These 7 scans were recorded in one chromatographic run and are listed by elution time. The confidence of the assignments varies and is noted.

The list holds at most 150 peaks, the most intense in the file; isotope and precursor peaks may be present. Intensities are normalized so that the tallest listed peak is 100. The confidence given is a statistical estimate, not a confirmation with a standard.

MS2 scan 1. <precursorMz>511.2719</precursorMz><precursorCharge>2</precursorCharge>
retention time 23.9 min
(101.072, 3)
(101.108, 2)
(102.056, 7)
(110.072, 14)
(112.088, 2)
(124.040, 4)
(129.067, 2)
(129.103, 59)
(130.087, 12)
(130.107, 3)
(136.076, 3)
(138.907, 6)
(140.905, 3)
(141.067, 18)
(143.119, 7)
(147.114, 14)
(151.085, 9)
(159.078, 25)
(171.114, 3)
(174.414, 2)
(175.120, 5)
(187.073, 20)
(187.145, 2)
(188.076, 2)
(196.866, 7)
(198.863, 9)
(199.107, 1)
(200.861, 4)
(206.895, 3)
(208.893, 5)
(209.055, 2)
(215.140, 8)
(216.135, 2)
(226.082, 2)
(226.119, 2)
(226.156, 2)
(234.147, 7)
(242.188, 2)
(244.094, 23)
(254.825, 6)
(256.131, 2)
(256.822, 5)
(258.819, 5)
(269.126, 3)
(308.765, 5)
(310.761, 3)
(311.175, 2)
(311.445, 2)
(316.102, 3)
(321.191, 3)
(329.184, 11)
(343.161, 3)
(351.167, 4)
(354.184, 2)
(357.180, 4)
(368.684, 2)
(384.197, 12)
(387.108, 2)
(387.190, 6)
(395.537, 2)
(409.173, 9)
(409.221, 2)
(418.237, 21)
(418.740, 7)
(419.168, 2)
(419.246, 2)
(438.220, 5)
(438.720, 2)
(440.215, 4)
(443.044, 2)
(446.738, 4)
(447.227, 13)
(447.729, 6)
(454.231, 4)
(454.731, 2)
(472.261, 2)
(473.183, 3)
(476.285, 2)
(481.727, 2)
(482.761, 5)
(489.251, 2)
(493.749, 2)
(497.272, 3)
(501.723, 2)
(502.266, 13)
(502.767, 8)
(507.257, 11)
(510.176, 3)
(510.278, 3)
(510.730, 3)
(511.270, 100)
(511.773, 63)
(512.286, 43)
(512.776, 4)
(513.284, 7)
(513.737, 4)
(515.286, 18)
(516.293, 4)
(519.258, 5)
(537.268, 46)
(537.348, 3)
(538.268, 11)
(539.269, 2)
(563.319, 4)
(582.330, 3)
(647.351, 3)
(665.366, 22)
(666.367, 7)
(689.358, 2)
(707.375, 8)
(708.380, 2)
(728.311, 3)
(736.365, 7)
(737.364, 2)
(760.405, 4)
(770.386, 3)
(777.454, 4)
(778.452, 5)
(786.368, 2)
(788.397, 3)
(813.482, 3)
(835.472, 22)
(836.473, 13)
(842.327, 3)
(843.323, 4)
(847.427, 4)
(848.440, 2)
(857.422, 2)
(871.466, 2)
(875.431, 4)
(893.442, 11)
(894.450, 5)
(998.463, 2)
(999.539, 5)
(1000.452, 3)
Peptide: not identified

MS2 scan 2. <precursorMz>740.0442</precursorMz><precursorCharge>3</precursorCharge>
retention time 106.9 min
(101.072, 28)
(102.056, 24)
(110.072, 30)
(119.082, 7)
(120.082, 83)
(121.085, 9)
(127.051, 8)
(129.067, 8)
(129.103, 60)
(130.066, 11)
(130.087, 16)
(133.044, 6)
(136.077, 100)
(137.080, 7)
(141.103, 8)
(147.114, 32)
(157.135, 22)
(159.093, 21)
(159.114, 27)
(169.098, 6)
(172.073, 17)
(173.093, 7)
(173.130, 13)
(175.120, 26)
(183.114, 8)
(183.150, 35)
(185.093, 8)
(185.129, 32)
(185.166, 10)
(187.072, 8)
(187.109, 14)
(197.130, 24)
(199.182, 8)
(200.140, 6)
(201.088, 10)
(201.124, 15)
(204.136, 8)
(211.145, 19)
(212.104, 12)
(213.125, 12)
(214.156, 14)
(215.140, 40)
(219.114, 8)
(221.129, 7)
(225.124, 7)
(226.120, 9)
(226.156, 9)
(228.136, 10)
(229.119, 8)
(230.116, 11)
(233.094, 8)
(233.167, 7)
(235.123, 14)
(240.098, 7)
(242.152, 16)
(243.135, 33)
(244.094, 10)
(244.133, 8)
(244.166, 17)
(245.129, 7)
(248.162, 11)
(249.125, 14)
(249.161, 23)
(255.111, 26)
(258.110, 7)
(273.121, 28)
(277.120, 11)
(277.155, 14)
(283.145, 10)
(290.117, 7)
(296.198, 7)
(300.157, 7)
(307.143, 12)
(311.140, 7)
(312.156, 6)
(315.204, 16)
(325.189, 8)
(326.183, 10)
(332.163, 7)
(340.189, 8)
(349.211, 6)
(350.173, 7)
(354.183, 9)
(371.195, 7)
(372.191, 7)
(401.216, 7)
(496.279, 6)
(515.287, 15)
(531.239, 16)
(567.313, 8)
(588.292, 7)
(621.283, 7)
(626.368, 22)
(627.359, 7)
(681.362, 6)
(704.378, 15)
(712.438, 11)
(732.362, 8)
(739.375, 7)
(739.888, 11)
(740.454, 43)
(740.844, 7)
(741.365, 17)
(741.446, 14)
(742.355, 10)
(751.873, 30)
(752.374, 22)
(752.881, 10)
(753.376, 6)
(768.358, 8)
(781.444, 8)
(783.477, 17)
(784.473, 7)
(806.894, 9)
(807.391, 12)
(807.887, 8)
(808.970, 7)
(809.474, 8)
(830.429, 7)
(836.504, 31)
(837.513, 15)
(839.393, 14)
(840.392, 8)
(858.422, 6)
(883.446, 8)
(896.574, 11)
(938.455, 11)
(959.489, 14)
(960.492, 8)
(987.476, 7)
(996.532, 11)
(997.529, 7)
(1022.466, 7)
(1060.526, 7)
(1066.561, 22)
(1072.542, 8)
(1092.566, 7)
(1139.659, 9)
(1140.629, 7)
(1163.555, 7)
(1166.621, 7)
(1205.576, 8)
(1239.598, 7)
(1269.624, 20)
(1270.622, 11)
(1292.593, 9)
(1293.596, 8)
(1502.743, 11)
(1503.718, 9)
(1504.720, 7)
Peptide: GNTVLTQPIEC[Carbamidomethyl]EAVHAFTTK picked at isotope +2
ID confidence: 0.90
Theoretical neutral mass: 2215.0943 Da | Matched intensity: 29%
Peak labels:
101.072,imm(Q)
102.056,imm(E)
110.072,imm(H)
120.082,imm(F)
121.085,imm(F) iso1
129.103,y1-H2O
130.087,y1-NH3
133.044,imm(C(cam))
147.114,y1
172.073,b2
245.129,a3
248.162,y2
255.111,b3-H2O
273.121,b3
300.157,int(EAV)
332.163,int(FTT-H2O)
340.189,int(PIE)
349.211,y3
350.173,int(FTT)
354.183,b4-H2O
372.191,b4
496.279,y4
567.313,y5
704.378,y6
739.375,prec+++
751.873,y13++
752.374,y13++ iso1
752.881,y13++ iso2
753.376,y13++ iso3
806.894,y14-H2O++
807.391,y14-NH3++
807.887,y14-NH3++ iso1
1163.555,y10
1292.593,y11
1293.596,y11 iso1
1502.743,y13

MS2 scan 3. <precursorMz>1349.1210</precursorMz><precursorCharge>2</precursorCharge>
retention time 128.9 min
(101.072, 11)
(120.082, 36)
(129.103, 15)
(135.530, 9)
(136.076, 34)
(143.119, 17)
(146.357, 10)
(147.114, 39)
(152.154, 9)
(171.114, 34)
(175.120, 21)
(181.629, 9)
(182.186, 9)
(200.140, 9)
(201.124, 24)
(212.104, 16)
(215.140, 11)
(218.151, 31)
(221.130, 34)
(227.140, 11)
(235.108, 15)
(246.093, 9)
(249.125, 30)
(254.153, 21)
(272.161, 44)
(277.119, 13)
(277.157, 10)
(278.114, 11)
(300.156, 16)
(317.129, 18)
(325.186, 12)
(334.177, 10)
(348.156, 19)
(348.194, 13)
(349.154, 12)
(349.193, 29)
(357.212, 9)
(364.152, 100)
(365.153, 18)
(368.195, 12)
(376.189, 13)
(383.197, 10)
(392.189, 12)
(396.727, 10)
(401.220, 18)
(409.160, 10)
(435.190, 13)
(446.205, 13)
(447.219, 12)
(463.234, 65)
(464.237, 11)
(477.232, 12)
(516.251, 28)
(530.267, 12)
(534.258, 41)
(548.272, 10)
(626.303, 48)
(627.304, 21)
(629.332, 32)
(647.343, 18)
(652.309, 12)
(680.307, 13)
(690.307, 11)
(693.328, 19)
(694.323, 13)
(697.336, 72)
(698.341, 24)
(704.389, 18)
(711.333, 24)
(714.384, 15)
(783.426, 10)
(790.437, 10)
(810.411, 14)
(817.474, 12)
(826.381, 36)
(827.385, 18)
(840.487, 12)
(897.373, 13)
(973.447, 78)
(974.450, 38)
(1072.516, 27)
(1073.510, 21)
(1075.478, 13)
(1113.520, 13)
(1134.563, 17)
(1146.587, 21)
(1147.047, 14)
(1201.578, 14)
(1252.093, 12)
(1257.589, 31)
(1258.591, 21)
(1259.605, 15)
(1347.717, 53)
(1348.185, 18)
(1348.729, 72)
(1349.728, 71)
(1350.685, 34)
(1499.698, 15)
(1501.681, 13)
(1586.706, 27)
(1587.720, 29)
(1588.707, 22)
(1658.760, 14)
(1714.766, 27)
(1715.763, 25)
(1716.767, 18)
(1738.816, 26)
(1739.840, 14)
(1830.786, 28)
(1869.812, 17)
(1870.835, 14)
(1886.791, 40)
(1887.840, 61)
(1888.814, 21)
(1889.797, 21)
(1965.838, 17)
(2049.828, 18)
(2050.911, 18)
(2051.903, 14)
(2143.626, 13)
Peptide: AVTFDLYGDGASN[Deamidated]QGQVFEAYNMAK
ID confidence: 0.45
Close rivals: AVTFDLYGDGASNQ[Deamidated]GQVFEAYNMAK (confidence 0.15)
Same sequence; the site is what is uncertain.
Peak labels (top candidate):
101.072,imm(Q)
120.082,imm(F)
129.103,y1-H2O
136.076,imm(Y)
143.119,a2
147.114,y1
171.114,b2
200.140,y2-H2O
201.124,y2-NH3
218.151,y2
221.130,int(TF-CO)
235.108,int(AY)
246.093,int(NM)
249.125,int(TF)
254.153,b3-H2O
272.161,b3
277.119,int(FE)
277.157,int(LY)
278.114,int(YN)
317.129,int(NMA)
334.177,int(LYG)
348.156,int(FEA)
348.194,int(VTF)
349.154,int(AYN)
349.193,y3
364.152,int(TFD)
365.153,int(TFD) iso1
376.189,int(FDL)
401.220,b4-H2O
446.205,y4-NH3
463.234,y4
464.237,y4 iso1
516.251,b5-H2O
534.258,b5
626.303,y5
627.304,y5 iso1
629.332,b6-H2O
647.343,b6
680.307,y6-NH3
693.328,y12++
697.336,y6
698.341,y6 iso1
810.411,b7
826.381,y7
827.385,y7 iso1
973.447,y8
974.450,y8 iso1
1072.516,y9
1073.510,y9 iso1
1257.589,y11
1258.591,y11 iso1
1259.605,y11 iso2
1658.760,y15
1830.786,y17
1869.812,y18-H2O
1887.840,y18
2050.911,y19
2051.903,y19 iso1

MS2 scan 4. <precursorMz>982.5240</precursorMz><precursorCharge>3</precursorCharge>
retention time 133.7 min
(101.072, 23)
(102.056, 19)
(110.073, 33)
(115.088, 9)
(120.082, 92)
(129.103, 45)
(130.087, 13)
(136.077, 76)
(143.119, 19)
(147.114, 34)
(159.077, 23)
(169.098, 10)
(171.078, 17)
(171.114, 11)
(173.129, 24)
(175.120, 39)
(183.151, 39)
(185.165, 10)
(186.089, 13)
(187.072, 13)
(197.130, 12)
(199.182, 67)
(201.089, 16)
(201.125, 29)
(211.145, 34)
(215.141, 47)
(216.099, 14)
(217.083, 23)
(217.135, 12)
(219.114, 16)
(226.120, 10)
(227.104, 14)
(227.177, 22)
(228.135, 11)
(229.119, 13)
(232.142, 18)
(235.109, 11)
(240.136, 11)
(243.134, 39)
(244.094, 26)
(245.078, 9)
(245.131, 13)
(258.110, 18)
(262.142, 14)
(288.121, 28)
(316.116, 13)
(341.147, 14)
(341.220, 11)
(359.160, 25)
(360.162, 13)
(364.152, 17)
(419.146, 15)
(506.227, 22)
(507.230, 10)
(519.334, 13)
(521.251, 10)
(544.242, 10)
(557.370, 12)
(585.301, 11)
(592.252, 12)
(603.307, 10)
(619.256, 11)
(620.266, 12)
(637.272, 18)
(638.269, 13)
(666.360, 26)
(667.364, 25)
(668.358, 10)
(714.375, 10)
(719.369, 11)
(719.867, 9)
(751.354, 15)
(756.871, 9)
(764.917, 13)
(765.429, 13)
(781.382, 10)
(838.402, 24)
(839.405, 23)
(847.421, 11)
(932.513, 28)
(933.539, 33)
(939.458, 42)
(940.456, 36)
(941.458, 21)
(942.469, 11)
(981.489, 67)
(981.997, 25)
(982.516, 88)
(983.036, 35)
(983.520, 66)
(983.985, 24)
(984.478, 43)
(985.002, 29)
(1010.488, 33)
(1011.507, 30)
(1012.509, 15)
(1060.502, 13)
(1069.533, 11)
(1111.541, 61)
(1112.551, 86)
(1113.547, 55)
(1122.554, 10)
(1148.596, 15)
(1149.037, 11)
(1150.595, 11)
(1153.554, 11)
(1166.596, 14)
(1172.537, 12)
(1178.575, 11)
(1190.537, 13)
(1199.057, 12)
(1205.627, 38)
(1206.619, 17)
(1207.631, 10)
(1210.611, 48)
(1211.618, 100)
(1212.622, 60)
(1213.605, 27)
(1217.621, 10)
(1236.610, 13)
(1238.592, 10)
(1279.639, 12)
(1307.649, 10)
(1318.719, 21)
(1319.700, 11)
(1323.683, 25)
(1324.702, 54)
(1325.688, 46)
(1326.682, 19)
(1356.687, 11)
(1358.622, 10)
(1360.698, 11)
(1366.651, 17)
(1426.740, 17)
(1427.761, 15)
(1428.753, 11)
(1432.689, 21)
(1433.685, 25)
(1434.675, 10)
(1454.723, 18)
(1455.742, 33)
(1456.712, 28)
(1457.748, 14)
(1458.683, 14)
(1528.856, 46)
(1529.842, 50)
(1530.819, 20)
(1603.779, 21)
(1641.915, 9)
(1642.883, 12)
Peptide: LINEDFNSEQILPILGSEPTNTPFKK picked at isotope +1
ID confidence: 0.90
Theoretical neutral mass: 2943.5230 Da | Matched intensity: 17%
Peak labels:
101.072,imm(Q)
102.056,imm(E)
120.082,imm(F)
129.103,y1-H2O
130.087,y1-NH3
147.114,y1
199.182,a2
227.177,b2
341.220,b3
519.334,y4
585.301,b5
603.307,y11++
764.917,y14++
932.513,y8
933.539,y17-NH3++
1148.596,y10
1172.537,b10-H2O
1190.537,b10
1205.627,y11
1318.719,y12
1528.856,y14
1641.915,y15

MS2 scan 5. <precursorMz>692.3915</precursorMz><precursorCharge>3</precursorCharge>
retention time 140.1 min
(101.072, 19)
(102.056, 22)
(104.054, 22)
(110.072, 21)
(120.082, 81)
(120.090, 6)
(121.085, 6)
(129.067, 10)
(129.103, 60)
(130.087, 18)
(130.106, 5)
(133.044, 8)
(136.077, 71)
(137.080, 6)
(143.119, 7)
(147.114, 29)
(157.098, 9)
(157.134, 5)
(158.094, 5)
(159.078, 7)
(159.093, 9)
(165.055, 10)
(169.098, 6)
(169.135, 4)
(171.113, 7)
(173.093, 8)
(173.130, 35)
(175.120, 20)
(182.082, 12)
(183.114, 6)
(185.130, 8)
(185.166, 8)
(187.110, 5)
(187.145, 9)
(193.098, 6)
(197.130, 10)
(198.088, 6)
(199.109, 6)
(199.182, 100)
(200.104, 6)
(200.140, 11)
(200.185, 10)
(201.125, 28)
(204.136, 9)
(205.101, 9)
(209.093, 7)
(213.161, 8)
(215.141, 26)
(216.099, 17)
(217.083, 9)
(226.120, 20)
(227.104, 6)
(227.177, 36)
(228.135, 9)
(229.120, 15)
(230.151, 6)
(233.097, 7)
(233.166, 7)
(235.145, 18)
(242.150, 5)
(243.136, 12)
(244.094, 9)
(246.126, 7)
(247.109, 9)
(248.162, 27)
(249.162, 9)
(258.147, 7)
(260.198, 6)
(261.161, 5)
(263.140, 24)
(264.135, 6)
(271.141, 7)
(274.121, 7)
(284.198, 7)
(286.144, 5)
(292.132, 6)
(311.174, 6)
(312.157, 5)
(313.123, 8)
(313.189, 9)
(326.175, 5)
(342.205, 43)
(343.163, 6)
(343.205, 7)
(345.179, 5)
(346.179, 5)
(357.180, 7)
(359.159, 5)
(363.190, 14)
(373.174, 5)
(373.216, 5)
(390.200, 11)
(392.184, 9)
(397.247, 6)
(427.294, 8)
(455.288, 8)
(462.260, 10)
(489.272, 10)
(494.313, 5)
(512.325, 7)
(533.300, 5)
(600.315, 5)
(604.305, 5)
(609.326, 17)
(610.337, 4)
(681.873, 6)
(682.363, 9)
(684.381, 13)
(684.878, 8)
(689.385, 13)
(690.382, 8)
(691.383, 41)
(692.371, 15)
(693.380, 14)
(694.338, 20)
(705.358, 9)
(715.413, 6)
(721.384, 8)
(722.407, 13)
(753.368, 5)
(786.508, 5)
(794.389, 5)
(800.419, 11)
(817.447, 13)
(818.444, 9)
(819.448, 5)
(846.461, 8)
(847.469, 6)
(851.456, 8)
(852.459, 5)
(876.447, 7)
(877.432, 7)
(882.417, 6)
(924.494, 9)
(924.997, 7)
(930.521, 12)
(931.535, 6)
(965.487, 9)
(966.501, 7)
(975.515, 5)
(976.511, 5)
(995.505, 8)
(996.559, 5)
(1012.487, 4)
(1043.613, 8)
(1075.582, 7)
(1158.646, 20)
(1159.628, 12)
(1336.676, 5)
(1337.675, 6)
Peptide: LLGVNKLEELNELFVDTK picked at isotope +1
ID confidence: 0.99
Theoretical neutral mass: 2073.1358 Da | Matched intensity: 31%
Peak labels:
102.056,imm(E)
120.082,imm(F)
121.085,imm(F) iso1
129.103,y1-H2O
130.087,y1-NH3
130.106,y1-H2O iso1
147.114,y1
173.093,y3-H2O++
199.182,a2
200.185,a2 iso1
227.177,b2
230.151,y2-H2O
248.162,y2
271.141,int(GVN)
284.198,b3
345.179,y3-H2O
357.180,int(ELN)
363.190,y3
462.260,y4
489.272,int(ELFV)
609.326,y5
722.407,y6
846.461,y14++
851.456,y7
852.459,y7 iso1
924.494,y16++
924.997,y16++ iso1
1336.676,y11
1337.675,y11 iso1

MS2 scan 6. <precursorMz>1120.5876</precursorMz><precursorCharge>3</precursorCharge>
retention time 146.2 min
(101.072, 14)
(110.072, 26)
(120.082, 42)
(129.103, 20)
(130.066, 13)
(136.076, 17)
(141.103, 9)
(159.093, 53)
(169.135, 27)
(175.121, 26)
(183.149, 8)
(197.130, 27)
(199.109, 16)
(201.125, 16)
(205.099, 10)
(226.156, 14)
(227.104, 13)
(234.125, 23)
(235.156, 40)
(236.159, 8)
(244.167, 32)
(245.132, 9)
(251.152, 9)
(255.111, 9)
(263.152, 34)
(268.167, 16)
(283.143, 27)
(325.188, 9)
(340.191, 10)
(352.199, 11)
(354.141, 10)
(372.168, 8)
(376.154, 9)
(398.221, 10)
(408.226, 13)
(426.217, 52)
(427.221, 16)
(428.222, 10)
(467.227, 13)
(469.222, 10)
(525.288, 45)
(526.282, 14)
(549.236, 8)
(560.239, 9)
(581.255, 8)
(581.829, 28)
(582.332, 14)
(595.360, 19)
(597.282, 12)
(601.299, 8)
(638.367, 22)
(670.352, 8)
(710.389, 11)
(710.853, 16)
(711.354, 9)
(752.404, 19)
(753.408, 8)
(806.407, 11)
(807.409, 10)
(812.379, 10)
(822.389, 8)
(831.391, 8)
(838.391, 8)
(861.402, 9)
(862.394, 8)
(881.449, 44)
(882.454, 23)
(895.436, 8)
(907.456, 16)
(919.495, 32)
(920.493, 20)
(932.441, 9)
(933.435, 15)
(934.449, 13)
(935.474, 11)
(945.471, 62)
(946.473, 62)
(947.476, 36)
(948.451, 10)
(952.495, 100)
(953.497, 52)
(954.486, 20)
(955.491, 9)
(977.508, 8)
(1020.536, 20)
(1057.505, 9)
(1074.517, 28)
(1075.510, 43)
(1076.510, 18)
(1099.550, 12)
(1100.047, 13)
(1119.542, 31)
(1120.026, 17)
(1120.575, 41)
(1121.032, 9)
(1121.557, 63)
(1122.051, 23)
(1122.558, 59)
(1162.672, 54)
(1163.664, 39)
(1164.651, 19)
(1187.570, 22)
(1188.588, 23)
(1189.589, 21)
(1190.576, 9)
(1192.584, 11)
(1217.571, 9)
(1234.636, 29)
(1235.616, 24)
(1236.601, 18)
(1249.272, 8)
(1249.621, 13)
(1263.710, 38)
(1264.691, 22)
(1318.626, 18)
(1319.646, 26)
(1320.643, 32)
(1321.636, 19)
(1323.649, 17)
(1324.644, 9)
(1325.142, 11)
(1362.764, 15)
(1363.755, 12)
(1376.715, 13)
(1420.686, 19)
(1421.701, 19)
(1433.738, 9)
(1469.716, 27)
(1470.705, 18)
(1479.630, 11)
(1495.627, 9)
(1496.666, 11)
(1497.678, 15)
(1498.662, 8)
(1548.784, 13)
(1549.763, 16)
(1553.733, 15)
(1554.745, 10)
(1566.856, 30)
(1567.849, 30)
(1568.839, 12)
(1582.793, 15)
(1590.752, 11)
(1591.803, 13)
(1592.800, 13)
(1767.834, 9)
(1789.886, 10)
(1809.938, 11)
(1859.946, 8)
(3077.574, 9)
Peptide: IHYVLNE[Methyl]APANWQGSVGFVTPEIIDTHLPK
ID confidence: 0.35
Peak labels:
101.072,imm(Q)
110.072,imm(H)
120.082,imm(F)
129.103,y1-H2O
136.076,imm(Y)
159.093,imm(W)
226.156,y2-H2O
244.167,y2
251.152,b2
526.282,b9++
581.829,y10++
582.332,y10++ iso1
595.360,y5
710.389,y6
1099.550,b20++
1100.047,b20++ iso1
1162.672,y10
1263.710,y11
1362.764,y12
1433.738,b26++
1566.856,y14
1567.849,y14 iso1
1568.839,y14 iso2
1590.752,b14-NH3

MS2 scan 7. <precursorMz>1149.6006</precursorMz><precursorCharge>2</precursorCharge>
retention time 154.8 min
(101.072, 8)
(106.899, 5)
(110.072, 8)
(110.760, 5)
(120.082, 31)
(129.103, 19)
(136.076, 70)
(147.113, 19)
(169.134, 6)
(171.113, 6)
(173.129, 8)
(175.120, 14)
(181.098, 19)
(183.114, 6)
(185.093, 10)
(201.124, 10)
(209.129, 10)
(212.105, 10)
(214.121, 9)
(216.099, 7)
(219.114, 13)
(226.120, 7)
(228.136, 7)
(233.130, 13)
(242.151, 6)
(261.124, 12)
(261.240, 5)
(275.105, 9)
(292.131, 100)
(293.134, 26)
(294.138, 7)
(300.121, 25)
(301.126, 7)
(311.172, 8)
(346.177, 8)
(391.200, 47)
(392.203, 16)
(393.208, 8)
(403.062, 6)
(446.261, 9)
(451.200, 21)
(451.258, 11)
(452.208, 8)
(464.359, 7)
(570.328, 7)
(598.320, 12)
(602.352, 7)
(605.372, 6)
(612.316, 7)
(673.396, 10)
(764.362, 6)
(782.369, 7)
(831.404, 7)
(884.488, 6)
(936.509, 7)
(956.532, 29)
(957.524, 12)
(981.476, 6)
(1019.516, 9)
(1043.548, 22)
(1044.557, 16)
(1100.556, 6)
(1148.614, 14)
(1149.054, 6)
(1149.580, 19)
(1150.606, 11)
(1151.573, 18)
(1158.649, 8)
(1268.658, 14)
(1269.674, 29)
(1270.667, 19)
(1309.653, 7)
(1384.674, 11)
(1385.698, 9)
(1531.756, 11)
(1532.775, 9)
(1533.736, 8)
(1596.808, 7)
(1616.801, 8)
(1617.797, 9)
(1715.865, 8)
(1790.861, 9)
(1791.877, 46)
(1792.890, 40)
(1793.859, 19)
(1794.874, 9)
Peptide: FAYSIVSNSATISPWNLLGEK picked at isotope +1
ID confidence: 0.80
Close rivals: FAYSIVSN[Deamidated]SATISPWNLLGEK (confidence 0.10)
Deamidation and a 13C precursor both add about 1 Da.
Peak labels (top candidate):
120.082,imm(F)
129.103,y1-H2O
136.076,imm(Y)
147.113,y1
219.114,b2
446.261,y4
451.200,b4-H2O
673.396,y6
956.532,y8
1043.548,y9
1044.557,y9 iso1
1616.801,y15
1617.797,y15 iso1
1715.865,y16

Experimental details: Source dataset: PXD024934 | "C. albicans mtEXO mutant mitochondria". The sample under study is from Candida albicans. The study examines how loss of the main mitochondrial RNA-degrading complex (mtEXO) changes the mitochondrial proteome of Candida albicans. Proteins from mitochondria isolated from mutant and control strains were compared by LC-MS/MS. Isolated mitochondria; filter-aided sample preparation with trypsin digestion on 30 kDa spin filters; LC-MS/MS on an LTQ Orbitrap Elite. The sample: material: isolated mitochondria; extract: FASP trypsin digest. The protease here was trypsin. Fragmentation by HCD; spectra measured on LTQ Orbitrap Elite.